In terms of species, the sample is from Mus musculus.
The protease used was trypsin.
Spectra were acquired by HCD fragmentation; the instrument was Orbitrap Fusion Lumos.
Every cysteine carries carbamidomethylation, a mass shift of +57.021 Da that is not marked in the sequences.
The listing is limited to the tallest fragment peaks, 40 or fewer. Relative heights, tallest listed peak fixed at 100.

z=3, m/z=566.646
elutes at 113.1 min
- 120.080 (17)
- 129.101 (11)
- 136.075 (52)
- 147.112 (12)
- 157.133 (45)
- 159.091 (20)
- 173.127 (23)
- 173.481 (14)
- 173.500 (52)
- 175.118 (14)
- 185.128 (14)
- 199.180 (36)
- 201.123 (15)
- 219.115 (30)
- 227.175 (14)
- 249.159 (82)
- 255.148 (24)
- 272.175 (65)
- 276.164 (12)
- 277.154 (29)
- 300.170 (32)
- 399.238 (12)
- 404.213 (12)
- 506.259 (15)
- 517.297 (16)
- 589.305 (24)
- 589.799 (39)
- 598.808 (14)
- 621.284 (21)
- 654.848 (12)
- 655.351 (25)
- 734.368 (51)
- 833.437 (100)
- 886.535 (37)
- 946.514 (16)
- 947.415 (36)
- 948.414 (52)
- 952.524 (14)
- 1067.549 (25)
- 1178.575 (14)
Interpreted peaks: a2 (249.16), Imm-Y (136.08), y12-NH3(2+) (589.80), b2 (277.15), y11 (1067.55), y12-H2O(2+) (589.31), y5 (517.30), y12-NH3 (1178.58), y10 (952.52), y4 (404.21), y13(2+) (654.85), y1 (147.11), y1-H2O (129.10)
Candidates, best first:
* YILIQDGGALHIGAEK - 90%
Modifications: none
Chemical formula: C77H124N20O23
Calculated mass: 1696.9148 Da
Share of listed intensity explained: 30%
Protein's organism: Mus musculus
Further peaks fit a co-eluting peptide: WLVLDTETR [z=2] - y1 (175.12), y2 (276.16), b2 (300.17), b3 (399.24), y4 (506.26), y5 (621.28), y6 (734.37), y7 (833.44), y8 (946.51)